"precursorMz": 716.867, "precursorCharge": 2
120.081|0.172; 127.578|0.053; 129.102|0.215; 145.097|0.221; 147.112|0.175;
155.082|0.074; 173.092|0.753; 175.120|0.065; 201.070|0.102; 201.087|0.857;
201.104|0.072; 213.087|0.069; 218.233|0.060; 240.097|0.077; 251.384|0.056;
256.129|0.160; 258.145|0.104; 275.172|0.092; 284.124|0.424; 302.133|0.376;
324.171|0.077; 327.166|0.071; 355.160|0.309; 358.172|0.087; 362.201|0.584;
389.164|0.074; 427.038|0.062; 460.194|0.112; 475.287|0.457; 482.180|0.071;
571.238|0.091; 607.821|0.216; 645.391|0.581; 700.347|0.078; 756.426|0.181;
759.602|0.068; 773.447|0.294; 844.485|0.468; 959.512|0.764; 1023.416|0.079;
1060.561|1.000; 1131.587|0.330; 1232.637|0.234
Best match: AETATDAQGLLSQK
Confidence in the match: 0.99
Modifications: none | Share of listed intensity explained: 82% | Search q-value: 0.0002 | Protein: GldL (gldL, Q5EGM4) | Residues: 86-99 | Taxon: Flavobacterium johnsoniae | Residues the ladder does not order: A1-E2, G9-L10
Labelled peaks: 129.102 is y1-H2O | 147.112 is y1 | 173.092 is a2 | 201.087 is b2 | 258.145 is y2-NH3 | 275.172 is y2 | 284.124 is b3-H2O | 302.133 is b3 | 355.160 is b4-H2O | 362.201 is y3 | 389.164 is internal TATD | 475.287 is y4 | 571.238 is b6-H2O | 607.821 is y12-H2O^2 | 645.391 is y6 | 756.426 is y7-NH3 | 773.447 is y7 | 844.485 is y8 | 959.512 is y9 | 1060.561 is y10 | 1131.587 is y11 | 1232.637 is y12

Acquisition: Biological source: Flavobacterium johnsoniae. Experimental condition: strain: CJ1827 (streptomycin-resistant derivative of ATCC 17061); material: cell lysate; medium: Casitone Yeast Extract (CYE); extract: anti-GFP co-immunoprecipitation after DSSO cross-linking. Digest: trypsin. Spectra from Q Exactive Plus. Peaks come from MaxQuant's processed lists, in which most multiply charged fragments are given as 1+.